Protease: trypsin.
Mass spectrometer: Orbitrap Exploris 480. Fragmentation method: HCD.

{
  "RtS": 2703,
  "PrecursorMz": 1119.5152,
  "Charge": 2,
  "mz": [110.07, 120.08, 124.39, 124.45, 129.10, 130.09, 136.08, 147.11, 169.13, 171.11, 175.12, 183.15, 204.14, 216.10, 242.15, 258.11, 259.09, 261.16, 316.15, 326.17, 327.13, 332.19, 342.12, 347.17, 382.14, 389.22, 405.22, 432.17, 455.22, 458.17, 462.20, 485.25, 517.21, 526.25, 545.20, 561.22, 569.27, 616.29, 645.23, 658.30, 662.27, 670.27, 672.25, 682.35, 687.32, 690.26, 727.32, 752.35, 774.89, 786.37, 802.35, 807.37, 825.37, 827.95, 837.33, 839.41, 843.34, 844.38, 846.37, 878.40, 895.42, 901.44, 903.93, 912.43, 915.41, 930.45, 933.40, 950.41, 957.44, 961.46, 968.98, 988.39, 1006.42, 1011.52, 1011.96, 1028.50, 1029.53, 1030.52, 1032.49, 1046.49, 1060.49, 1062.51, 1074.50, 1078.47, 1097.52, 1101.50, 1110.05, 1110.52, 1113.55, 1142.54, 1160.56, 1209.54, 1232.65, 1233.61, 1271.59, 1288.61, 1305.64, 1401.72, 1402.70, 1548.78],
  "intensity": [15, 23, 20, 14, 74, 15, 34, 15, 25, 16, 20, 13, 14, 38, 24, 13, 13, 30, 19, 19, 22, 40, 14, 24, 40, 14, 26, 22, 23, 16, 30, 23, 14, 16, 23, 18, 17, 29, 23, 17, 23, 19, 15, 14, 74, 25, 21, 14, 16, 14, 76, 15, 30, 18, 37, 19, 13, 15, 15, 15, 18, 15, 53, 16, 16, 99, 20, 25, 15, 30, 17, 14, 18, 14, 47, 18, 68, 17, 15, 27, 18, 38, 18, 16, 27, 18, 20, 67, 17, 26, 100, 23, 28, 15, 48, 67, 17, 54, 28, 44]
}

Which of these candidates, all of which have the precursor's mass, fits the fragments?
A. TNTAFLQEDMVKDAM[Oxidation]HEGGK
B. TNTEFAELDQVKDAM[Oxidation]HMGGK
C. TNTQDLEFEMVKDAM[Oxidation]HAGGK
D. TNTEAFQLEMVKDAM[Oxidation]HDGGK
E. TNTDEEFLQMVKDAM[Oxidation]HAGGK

The answer is E, TNTDEEFLQMVKDAM[Oxidation]HAGGK. Matched b and y fragment ions: 6 for A, 6 for B, 14 for C, 6 for D and 25 for E.

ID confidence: highly likely
Peaks accounted for:
H immonium	110.07
F immonium	120.08
y1-H2O+	129.10
y1-NH3+	130.09
y1+	147.11
y2+	204.14
b2+	216.10
int. LQ	242.15
int. EE	259.09
y3+	261.16
y4+	332.19
int. FLQ	389.22
b4+	432.17
int. KDAM[Oxidation]	462.20
b5+	561.22
y6+	616.29
a6+	662.27
b6-H2O+	672.25
y7+	687.32
b6+	690.26
y14++	774.89
y8+	802.35
b7+	837.33
y15++	839.41
y16-NH3++	895.42
y16++	903.93
y9-H2O+	912.43
y9+	930.45
b8+	950.41
y17++	961.46
y10-H2O+	1011.52
y18++	1011.96
y10+	1029.53
y19-NH3++	1060.49
b9+	1078.47
precursor-H2O++	1110.52
y11-H2O+	1142.54
y11+	1160.56
y12-NH3+	1271.59
y12+	1288.61
y13+	1401.72
y14+	1548.78